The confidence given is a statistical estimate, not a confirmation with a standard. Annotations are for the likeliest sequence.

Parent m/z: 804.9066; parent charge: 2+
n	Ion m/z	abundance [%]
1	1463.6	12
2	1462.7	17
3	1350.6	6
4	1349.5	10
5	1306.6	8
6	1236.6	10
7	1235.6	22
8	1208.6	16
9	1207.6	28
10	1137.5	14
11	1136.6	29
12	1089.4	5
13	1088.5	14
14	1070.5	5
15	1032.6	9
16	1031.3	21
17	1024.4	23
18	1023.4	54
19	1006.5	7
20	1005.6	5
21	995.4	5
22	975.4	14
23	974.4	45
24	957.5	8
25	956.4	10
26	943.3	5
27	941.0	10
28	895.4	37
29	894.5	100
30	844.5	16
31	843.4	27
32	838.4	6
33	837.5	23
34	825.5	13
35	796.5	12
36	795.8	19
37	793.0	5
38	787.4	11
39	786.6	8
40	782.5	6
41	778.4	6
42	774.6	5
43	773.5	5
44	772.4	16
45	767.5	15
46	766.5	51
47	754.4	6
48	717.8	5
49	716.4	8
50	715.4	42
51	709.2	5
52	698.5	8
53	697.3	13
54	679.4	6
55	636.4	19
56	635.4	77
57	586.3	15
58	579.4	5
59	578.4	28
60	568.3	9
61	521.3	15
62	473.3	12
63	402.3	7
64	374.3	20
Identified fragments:
- y4, 521.3
- y5 +G, 578.4
- y6 +G, 635.4
- y7 +M, 766.5
- y8 +A, 837.5
- y9 +G, 894.5
- y10 +E, 1023.4
- y11 +L, 1136.6
- y12 +A, 1207.6
- y13 +V, 1306.6
- y14^2 +Q, 717.8
- b4, 402.3
- b5 +A, 473.3
- b6 +L, 586.3
- b7 +E, 715.4
- b8 +G, 772.4
- b9 +A, 843.4
- b10 +M, 974.4
- b11 +G, 1031.3
- b12 +G, 1088.5
- b13 +F, 1235.6
- b14 +N, 1349.5
- b15 +L, 1462.7
- y10-H2O, 1005.6
- y10-NH3, 1006.5
- b6-H2O, 568.3
- b7-H2O, 697.3
- b8-H2O, 754.4
- b9-H2O, 825.5
- b10-H2O, 956.4
- b12-H2O, 1070.5
- y3 or a4, 374.3
- p-H2O^2, 795.8
- y5+i, 579.4
- y6+i, 636.4
- b7+i, 716.4
- y7+i, 767.5
- b8+i, 773.5
- y8+i, 838.4
- b9+i, 844.5
- y9+i, 895.4
- b10+i, 975.4
- y10+i, 1024.4
- b12+i, 1089.4
- y11+i, 1137.5
- y12+i, 1208.6
- b13+i, 1236.6
- b14+i, 1350.6
- b15+i, 1463.6
Assignment: SSQVALEGAMGGFNLK
Confidence: high, 99%
Modified residues: none; Theoretical neutral mass: 1607.7977 Da; Precursor error: +0.6 ppm; Share of listed intensity explained: 90%; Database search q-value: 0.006; Peptide ends: one end was not made by the enzyme; Order not shown by the fragments: none

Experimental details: The study covers Bathymodiolus thermophilus and Bathymodiolus azoricus. Recorded for this sample: material: gill tissue. Digestion: trypsin. Fragment masses are of low resolution, good to about 0.5 m/z.